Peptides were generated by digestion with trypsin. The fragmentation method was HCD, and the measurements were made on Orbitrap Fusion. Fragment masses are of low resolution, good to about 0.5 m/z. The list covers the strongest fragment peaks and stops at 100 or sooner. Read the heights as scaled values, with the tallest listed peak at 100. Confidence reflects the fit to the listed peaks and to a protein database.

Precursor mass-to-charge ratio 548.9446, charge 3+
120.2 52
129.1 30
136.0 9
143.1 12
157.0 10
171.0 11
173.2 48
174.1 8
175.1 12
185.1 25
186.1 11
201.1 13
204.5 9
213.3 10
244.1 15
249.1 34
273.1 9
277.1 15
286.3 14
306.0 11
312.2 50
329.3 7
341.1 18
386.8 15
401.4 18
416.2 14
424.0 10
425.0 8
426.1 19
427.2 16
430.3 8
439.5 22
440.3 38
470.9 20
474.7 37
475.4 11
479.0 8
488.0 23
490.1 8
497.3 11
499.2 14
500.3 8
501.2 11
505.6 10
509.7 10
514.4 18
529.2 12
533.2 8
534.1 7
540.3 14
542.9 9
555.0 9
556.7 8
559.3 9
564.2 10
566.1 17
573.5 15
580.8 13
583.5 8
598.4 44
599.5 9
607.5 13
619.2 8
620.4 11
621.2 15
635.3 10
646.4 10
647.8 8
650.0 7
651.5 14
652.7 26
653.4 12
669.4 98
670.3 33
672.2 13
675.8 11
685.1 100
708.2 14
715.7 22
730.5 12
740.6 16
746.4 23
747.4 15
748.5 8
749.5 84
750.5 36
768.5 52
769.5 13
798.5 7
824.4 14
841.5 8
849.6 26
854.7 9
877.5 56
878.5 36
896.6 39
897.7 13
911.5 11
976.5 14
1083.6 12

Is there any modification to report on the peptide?
No, none to report.

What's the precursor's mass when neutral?
1643.812 Da, the result of (m/z minus 1.00728) times 3.

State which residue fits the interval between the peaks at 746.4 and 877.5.
The step is 131.1; methionine (M) has residue mass 131.0 and matches it.

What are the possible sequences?
FEERPSMVATRPPAG
Assignment confidence: 99%
Alternative assignments: none

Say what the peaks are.
244.1 = y3, 341.1 = y4, 497.3 = y5, 598.4 = y6, 669.4 = y7, 768.5 = y8, 1083.6 = y11, 620.4 = y12²⁺, 685.1 = y13²⁺, 749.5 = y14²⁺, 746.4 = b6, 877.5 = b7, 439.5 = b7²⁺, 976.5 = b8, 129.1 = y2-H2O, 533.2 = y11-H2O²⁺, 430.3 = b7-H2O²⁺, 249.1 = a2 or y5²⁺, 120.2 = immonium F, 599.5 = y6 13C, 670.3 = y7 13C, 769.5 = y8 13C, 878.5 = b7 13C

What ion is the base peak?
That's y13²⁺ at m/z 685.1, in other words the last 13 residues (ERPSMVATRPPAG), charge 2+.

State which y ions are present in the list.
y3, y4, y5, y6, y7, y8, y11, y12, y13 and y14.

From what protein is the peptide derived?
Glutathione S-transferase (KEC54_18945, A0AAX3WCE3), residues 189 to 203 (not unique: other genes encoding it, 1).